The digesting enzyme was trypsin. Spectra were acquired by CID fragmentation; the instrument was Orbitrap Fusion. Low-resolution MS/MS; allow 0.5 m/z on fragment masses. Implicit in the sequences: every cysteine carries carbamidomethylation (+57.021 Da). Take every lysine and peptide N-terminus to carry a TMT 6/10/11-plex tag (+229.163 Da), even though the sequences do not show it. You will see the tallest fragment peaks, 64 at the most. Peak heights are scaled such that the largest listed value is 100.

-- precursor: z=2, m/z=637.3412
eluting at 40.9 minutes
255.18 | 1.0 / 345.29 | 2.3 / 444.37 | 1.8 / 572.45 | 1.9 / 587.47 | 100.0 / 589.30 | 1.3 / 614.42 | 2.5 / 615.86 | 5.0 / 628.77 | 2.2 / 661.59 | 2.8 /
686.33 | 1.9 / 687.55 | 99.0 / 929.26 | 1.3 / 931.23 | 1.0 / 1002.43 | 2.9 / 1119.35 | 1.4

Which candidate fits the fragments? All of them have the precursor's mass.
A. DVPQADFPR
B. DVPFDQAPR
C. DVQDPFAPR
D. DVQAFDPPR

Final answer: C, DVQDPFAPR. Matched fragment ions of the b and y series: 4 for A, 5 for B, 8 for C and 5 for D.

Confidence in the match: 99%
Peaks accounted for:
m/z 587.47: y5
m/z 345.29: b1
m/z 444.37: b2
m/z 572.45: b3
m/z 687.55: b4
m/z 1002.43: b7